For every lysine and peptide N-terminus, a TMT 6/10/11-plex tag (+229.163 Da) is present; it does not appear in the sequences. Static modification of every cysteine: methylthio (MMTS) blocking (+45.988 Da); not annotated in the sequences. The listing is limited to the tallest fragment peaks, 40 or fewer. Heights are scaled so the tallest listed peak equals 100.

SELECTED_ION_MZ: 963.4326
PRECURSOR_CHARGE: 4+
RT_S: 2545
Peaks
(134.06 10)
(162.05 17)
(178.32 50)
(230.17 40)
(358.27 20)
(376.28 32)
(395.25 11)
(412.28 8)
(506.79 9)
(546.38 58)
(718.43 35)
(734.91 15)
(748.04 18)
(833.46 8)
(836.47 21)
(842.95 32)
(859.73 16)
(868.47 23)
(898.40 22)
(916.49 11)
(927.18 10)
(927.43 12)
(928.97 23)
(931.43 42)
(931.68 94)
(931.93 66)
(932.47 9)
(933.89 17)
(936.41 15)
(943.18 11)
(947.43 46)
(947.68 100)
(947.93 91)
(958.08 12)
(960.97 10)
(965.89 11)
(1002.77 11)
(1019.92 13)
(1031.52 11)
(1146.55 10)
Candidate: M[Oxidation]VLNNDQKDTDGDGRGDACDDDM[Oxidation]DGDGIK
Confidence in the match: 60%
Also possible: something else (prob. 40%)
What each peak is:
- whole tag, 230.17
- y1-H2O, 358.27
- y1, 376.28
- b2-CH4SO, 412.28
- y3, 546.38
- y5, 718.43
- y6, 833.46
- b6-CH4SO, 868.47
- y7-CH4SO, 916.49
- b6, 932.47
- y16-CH4SO 2+, 933.89
- precursor-CH4SO 4+, 947.43
- precursor-CH4SO 4+ M+1, 947.68
- precursor-CH4SO 4+ M+2, 947.93
- b13 2+, 960.97
- y16 2+, 965.89
- y8-CH4SO, 1031.52
- y9-CH4SO, 1146.55

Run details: Species of origin: Mus musculus. Recorded for this sample: strain: C57BL/6J; material: quadriceps muscle; extract: TiO2 phosphopeptide enrichment (acetyl-lysine flow-through); sex: male; mixed groups: young, aged, aged + Corylin, pooled reference. Digestion was done with trypsin. The instrument in this experiment was Orbitrap Fusion Lumos.